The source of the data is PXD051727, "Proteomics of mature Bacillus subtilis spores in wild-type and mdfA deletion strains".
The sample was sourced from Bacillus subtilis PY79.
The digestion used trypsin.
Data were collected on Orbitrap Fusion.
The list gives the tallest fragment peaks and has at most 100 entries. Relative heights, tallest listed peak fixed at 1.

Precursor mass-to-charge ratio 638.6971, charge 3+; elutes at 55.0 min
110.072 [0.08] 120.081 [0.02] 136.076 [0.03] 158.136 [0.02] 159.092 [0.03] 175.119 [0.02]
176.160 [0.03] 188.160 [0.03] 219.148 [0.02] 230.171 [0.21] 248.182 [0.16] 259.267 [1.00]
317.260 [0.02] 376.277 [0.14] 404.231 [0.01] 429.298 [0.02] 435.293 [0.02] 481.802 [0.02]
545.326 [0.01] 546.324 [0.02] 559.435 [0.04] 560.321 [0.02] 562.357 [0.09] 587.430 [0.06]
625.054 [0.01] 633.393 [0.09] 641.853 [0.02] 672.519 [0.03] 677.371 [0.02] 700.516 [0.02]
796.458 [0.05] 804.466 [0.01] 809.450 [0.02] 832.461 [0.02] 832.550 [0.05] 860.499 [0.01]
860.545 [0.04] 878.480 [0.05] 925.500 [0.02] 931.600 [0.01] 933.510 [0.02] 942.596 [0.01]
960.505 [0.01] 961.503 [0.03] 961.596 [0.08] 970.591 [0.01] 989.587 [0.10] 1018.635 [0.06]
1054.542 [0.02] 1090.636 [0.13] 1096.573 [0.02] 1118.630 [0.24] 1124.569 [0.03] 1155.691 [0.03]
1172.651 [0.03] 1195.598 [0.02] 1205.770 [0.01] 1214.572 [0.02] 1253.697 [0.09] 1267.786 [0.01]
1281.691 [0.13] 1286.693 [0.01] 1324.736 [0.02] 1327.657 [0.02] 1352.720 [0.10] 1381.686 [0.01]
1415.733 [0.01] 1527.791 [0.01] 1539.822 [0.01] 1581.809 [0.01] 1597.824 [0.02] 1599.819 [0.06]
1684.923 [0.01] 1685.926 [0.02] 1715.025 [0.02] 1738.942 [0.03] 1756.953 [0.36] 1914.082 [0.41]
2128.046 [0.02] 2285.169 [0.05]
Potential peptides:
  [+229.1629]-K[+229.1629]LC[+57.0215]EEYAWK[+229.1629] 99%
Modified residues: a TMT 6/10/11-plex tag on the N-terminus, a TMT 6/10/11-plex tag on K1, carbamidomethylation on C3 and a TMT 6/10/11-plex tag on K9; Elemental formula: C80[13C]12H143N16[15N]3O22S; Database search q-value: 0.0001; From protein: Isoleucine--tRNA ligase (ileS, Q45477); Precursor neutral mass: 1913.069 Da; Stretches of unproven order: none
Matched peaks: 136.076 -> immonium Y; 159.092 -> immonium W; 230.171 -> tag ion; 376.277 -> y1+; 545.326 -> y2-NH3+; 559.435 -> a1+; 562.357 -> y2+; 587.430 -> b1+; 633.393 -> y3+; 672.519 -> a2+; 700.516 -> b2+; 796.458 -> y4+; 832.550 -> a3+; 860.545 -> b3+; 925.500 -> y5+; 961.596 -> a4+; 989.587 -> b4+; 1054.542 -> y6+; 1090.636 -> a5+; 1118.630 -> b5+; 1214.572 -> y7+; 1253.697 -> a6+; 1281.691 -> b6+; 1324.736 -> a7+; 1327.657 -> y8+; 1352.720 -> b7+; 1914.082 -> parent+